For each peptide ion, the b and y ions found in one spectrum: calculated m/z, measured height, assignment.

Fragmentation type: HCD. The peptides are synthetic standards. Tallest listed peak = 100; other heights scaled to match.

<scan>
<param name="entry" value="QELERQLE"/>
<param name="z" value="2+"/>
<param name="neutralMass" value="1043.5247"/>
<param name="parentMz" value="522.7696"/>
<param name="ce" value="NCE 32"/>
<masses>148.060 258.108 261.145 449.243 545.304 656.336 674.347 784.395 787.431 916.473</masses>
<heights>30.0 15.0 16.0 11.0 30.0 39.0 42.0 9.0 100.0 24.0</heights>
<assignment>"y1" "b2" "y2" "b7²⁺" "y4" "b5" "y5" "b6" "y6" "y7"</assignment>
</scan>

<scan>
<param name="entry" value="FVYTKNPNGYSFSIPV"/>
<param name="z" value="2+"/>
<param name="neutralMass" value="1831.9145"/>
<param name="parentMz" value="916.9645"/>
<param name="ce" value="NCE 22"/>
<masses>215.139 247.144 328.223 410.207 511.255 592.790 636.306 639.350 709.841 753.357 793.896 809.899 858.425 964.489 1080.536 1184.573 1418.674 1505.706 1618.790</masses>
<heights>100.0 5.0 4.0 2.0 2.0 1.0 2.0 2.0 2.0 13.0 3.0 7.0 1.0 1.0 2.0 5.0 2.0 2.0 25.0</heights>
<assignment>"y2" "b2" "y3" "b3" "b4" "b10²⁺" "b11²⁺" "b5" "b12²⁺" "b13²⁺" "y14²⁺" "b14²⁺" "b15²⁺" "b8" "y10" "b10" "b12" "b13" "b14"</assignment>
</scan>

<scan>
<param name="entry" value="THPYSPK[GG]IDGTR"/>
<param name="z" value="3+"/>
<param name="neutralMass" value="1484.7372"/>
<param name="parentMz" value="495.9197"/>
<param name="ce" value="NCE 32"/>
<masses>175.119 239.114 333.188 336.167 448.215 450.749 463.230 494.265 499.230 561.299 586.262 624.323 803.437 900.490 925.453 987.522 1150.585</masses>
<heights>16.0 100.0 54.0 5.0 69.0 54.0 6.0 12.0 7.0 82.0 23.0 23.0 10.0 29.0 5.0 30.0 7.0</heights>
<assignment>"y1" "b2" "y3" "b3" "y4" "y7²⁺" "b7²⁺" "y8²⁺" "b4" "y5" "b5" "y10²⁺" "y6" "y7" "b7" "y8" "y9"</assignment>
</scan>

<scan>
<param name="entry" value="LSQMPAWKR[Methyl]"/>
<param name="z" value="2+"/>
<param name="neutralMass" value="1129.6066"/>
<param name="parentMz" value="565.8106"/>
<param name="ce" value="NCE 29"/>
<masses>189.135 201.123 317.230 329.182 336.203 401.723 460.222 465.753 503.309 509.269 574.346 671.399 802.439 930.498 1017.530</masses>
<heights>6.0 4.0 2.0 23.0 7.0 6.0 4.0 8.0 3.0 24.0 3.0 100.0 27.0 11.0 5.0</heights>
<assignment>"y1" "b2" "y2" "b3" "y5²⁺" "y6²⁺" "b4" "y7²⁺" "y3" "y8²⁺" "y4" "y5" "y6" "y7" "y8"</assignment>
</scan>

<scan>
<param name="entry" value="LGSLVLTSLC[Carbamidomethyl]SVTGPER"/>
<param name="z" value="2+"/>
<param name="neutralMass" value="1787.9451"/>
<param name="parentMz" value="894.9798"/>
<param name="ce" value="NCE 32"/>
<masses>171.113 175.119 258.145 371.229 401.214 458.236 470.297 559.283 583.381 658.352 684.429 745.384 771.461 905.415 1018.499 1105.531 1206.578 1319.662 1418.731</masses>
<heights>7.0 10.0 40.0 22.0 6.0 21.0 22.0 22.0 4.0 7.0 2.0 17.0 1.0 42.0 26.0 61.0 100.0 100.0 26.0</heights>
<assignment>"b2" "y1" "b3" "b4" "y3" "y4" "b5" "y5" "b6" "y6" "b7" "y7" "b8" "y8" "y9" "y10" "y11" "y12" "y13"</assignment>
</scan>